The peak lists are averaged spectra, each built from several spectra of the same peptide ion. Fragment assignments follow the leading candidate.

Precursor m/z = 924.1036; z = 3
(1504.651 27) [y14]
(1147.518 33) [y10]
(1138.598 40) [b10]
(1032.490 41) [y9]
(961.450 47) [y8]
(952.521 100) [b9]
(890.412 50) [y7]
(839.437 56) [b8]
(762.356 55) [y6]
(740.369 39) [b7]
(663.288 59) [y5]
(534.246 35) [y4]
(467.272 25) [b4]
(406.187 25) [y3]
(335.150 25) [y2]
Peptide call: RNPVSGEVLWQGNDADAAQVEQAC[Carbamidomethyl]R (99%)
PTMs: carbamidomethylation on C24
Matched intensity: 100%
Bonds covered: 15 of 24
Protein: N-succinylglutamate 5-semialdehyde dehydrogenase (astD, P76217)
Species: Escherichia coli
Residues whose order the peaks leave open: R1-V4, S5-E7, G12-A15, C24-R25

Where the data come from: In terms of species, the sample is from Escherichia coli. Ion dissociation was performed by HCD.